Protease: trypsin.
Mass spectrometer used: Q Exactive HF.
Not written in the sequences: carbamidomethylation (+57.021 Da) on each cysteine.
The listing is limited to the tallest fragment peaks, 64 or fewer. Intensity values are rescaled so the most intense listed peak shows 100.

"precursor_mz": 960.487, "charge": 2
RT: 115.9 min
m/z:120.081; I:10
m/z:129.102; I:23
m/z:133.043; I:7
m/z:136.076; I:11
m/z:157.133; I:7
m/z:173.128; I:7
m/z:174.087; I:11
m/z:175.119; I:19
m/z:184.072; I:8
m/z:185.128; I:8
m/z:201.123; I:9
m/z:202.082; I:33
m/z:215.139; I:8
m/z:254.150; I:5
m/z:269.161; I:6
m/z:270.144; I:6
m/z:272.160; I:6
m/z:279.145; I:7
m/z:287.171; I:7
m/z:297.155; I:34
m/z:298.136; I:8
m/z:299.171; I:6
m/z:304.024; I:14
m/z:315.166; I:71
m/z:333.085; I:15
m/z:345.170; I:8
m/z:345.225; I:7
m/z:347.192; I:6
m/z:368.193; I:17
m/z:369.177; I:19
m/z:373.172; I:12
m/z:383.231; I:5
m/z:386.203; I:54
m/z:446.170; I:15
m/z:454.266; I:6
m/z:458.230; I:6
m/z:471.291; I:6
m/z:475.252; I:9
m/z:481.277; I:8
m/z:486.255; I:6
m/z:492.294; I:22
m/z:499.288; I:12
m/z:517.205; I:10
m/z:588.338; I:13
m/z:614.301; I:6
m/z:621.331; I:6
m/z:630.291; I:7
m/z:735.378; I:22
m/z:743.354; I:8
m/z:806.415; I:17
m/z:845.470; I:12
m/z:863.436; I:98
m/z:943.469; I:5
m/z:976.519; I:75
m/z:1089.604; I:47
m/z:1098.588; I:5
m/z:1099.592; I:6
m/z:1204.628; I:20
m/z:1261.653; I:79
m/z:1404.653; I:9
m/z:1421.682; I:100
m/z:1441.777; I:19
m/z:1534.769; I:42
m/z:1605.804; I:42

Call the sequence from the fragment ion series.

Given a precursor m/z of 960.487 and a charge of 2+, the neutral mass equals 1918.959 Da.

y ladder as read from the C-terminus, with water plus a proton (19.018) as the base:
y1 175.119: +156.101 = R
y3 345.225: +170.106 = possibly A + V, or G + L/I
y4 492.294: +147.069 = F
y5 621.331: +129.037 = E
y6 735.378: +114.047 = N
y7 806.415: +71.037 = A
y8 863.436: +57.021 = G
y9 976.519: +113.083 = L/I
y10 1089.604: +113.085 = L/I
y11 1204.628: +115.024 = D
y12 1261.653: +57.025 = G
y13 1421.682: +160.029 = C(+57.02)
y14 1534.769: +113.087 = L/I
y15 1605.804: +71.035 = A
The gap from the last y ion to the whole peptide (MH+) is 314.16, which corresponds to possibly K + W

b series | from N-terminus | start H+ (1.007):
b2 202.082: +201.075 = possibly N + S
b3 315.166: +113.084 = L/I
b4 386.203: +71.037 = A
b5 499.288: +113.085 = L/I

Together the steps give [gap 201.075]LALCGDLLGANEF[gap 170.106]R, with each open stretch written as its mass. L stands for leucine or isoleucine, which have the same mass.

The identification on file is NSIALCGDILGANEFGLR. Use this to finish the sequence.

201.075 Da is NS, whose residues add up to 201.075.
170.106 Da is GL, whose residues add up to 170.106.
Peptide mass: 1918.957 Da (calculated).

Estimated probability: 99%
Peaks accounted for: 120.081 (imm. F) | 133.043 (imm. C(cam)) | 157.133 (IA-CO internal) | 173.128 (SI-CO internal) | 174.087 (a2) | 175.119 (y1) | 184.072 (b2-H2O) | 185.128 (IA internal) | 201.123 (SI internal) | 202.082 (b2) | 254.150 (SIA-H2O internal) | 272.160 (SIA internal) | 287.171 (a3) | 297.155 (b3-H2O) | 298.136 (b3-NH3) | 315.166 (b3) | 333.085 (CGD internal) | 345.225 (y3) | 368.193 (b4-H2O) | 369.177 (b4-NH3) | 386.203 (b4) | 446.170 (LCGD internal) | 471.291 (a5) | 481.277 (b5-H2O) | 492.294 (y4) | 499.288 (b5) | 621.331 (y5) | 735.378 (y6) | 806.415 (y7) | 863.436 (y8) | 976.519 (y9) | 1089.604 (y10) | 1204.628 (y11) | 1261.653 (y12) | 1404.653 (y13-NH3) | 1421.682 (y13) | 1534.769 (y14) | 1605.804 (y15)